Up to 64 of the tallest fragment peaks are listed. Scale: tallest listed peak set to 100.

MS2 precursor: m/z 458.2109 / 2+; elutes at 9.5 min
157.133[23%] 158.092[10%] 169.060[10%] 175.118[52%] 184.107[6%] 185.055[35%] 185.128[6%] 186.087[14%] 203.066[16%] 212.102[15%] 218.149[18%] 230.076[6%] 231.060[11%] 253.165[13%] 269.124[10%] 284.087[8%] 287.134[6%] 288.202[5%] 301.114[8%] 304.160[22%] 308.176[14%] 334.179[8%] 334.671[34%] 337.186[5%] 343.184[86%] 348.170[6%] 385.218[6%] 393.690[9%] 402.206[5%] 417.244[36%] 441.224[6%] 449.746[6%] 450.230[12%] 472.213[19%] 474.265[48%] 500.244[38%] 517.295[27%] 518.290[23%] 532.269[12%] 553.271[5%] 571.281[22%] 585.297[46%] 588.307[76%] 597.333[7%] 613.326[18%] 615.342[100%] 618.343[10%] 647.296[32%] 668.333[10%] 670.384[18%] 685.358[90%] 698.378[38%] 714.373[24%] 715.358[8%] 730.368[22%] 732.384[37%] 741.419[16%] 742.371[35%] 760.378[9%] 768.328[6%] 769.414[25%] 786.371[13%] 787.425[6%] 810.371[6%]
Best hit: DDPNGIER, probability 99%
PTMs: none; Calculated mass: 914.4094 Da; Explained intensity: 39%; Protein's organism: Saccharomyces cerevisiae; Measured neutral mass: 914.407 Da; Order taken from the database: none
Matched peaks: 175.118: y1+ +R; 304.160: y2+ +E; 417.244: y3+ +I; 474.265: y4+ +G; 588.307: y5+ +N; 685.358: y6+ +P; 343.184: y6++; 231.060: b2+ +DD; 158.092: y1-NH3+; 287.134: y2-NH3+; 571.281: y5-NH3+; 668.333: y6-NH3+; 334.179: y6-H2O++; 334.671: y6-NH3++; 203.066: a2+; 269.124: int PNG

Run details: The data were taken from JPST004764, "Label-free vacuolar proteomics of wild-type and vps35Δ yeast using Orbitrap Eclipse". Source organism: Saccharomyces cerevisiae. Sample conditions: strain: BY4741; material: isolated vacuoles; genotype: vps35 deletion; time: stationary phase. The sample was digested using trypsin. Note that the data were acquired on Orbitrap Eclipse with HCD fragmentation.